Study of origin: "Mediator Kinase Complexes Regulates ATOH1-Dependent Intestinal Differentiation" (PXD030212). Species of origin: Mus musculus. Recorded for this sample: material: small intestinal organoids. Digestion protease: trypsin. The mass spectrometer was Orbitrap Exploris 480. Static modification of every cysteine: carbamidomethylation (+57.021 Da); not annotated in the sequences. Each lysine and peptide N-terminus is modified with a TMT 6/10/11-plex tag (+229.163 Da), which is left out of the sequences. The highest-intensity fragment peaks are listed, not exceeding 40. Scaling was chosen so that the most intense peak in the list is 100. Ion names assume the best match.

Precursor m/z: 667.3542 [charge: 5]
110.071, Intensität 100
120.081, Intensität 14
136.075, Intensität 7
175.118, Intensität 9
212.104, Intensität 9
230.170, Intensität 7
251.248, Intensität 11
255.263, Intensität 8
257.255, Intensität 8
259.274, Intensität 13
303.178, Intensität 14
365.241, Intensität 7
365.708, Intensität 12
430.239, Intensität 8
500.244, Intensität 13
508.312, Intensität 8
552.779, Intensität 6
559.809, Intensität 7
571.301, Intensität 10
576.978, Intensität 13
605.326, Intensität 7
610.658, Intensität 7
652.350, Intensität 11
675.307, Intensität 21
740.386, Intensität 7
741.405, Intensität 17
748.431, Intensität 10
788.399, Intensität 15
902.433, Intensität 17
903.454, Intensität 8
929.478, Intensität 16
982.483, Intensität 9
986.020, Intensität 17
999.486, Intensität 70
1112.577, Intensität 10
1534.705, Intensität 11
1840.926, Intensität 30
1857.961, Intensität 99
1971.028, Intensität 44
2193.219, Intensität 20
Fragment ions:
* 175.118 = y1
* 303.178 = y2
* 675.307 = y5
* 788.399 = y6
* 902.433 = y7
* 999.486 = y8
* 500.244 = y8 2+
* 1112.577 = y9
* 1857.961 = b11
* 929.478 = b11 2+
* 1971.028 = b12
* 986.020 = b12 2+
* 1840.926 = b11-NH3
* 212.104 = PN internal
* 110.071 = imm H
* 120.081 = imm F
* 136.075 = imm Y
* 230.170 = tag ion
Suggested sequence: FNKEQQNAFYEILHLPNLNEEQR
Est. probability: 90%
Molecular formula: C144[13C]8H232N38[15N]2O44 | Calculated monoisotopic mass: 3331.7355 Da | Explained intensity: 70% | Bond coverage: 9 of 22 | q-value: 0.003 | From protein: Immunoglobulin G-binding protein A (spa, P38507) | Residues: 216-238